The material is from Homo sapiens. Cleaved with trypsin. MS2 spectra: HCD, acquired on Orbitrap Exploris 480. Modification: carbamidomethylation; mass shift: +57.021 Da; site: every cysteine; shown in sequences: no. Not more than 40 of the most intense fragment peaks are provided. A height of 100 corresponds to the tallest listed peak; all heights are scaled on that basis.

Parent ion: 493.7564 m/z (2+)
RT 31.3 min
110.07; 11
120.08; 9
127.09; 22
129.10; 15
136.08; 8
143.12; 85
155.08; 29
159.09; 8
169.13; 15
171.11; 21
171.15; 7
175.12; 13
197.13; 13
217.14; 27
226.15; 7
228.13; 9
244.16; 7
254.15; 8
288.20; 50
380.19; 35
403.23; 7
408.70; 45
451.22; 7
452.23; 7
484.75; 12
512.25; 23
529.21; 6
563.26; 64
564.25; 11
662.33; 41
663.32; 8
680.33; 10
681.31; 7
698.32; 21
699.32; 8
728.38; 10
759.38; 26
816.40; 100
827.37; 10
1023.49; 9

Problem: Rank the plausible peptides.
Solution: GIGPVCDLR
ID confidence: confident, 99%

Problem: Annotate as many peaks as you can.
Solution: y1 = 175.12 | y2 = 288.20 | y3 = 403.23 | y4 = 563.26 | y5 = 662.33 | y6 = 759.38 | y6++ = 380.19 | y7 = 816.40 | y7++ = 408.70 | b2 = 171.11 | b3 = 228.13 | b7 = 699.32 | a2 = 143.12 | precursor-H2O++ = 484.75 | GP-CO internal = 127.09 | GP internal = 155.08 | PV-CO internal = 169.13 | PV internal = 197.13 | GPV internal = 254.15

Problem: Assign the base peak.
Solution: m/z 816.40 corresponds to y7, i.e. the last 7 residues (GPVCDLR), charge 1+.